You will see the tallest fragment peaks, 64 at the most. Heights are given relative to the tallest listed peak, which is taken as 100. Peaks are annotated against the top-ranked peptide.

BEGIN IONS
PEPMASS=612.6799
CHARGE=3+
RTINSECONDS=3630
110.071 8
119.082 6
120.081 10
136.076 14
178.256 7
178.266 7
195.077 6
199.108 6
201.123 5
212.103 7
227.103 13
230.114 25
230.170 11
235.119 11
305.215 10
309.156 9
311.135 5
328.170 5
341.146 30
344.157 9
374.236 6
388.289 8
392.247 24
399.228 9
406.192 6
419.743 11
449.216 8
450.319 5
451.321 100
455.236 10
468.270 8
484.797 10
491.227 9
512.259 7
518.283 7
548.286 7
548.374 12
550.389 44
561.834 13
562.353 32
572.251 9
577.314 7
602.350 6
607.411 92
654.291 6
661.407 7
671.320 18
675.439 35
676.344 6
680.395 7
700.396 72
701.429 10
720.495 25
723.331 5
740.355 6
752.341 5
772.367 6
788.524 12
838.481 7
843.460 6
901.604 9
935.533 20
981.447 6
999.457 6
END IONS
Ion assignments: y1 +K(+304.21) = 451.321, y2 +V = 550.389, y3 +G = 607.411, y4 +L = 720.495, b2 +TQ = 230.114, b3 +N = 344.157, b5 +PM = 572.251, b6 +V = 671.320, b7 +T = 772.367, b2-H2O = 212.103, b6-NH3 = 654.291, b10-H2O = 999.457, internal-PMV = 328.170, intact tag = 305.215
Best match: TQNPMVTGTSVLGVK(+304.21)
Match probability: 99%
Monoisotopic mass: 1835.0147 Da | Mass error: +1.7 ppm | Share of listed intensity explained: 39% | Protein: Proteasome subunit beta type-4 (Psmb4, P99026) | Organism: Mus musculus

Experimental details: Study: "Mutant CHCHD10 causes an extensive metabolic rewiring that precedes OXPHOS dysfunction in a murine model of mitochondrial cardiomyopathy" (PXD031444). The origin of the sample is Mus musculus. The sample: material: heart. Digestion: trypsin. MS instrument: Orbitrap Fusion Lumos | fragmentation: HCD.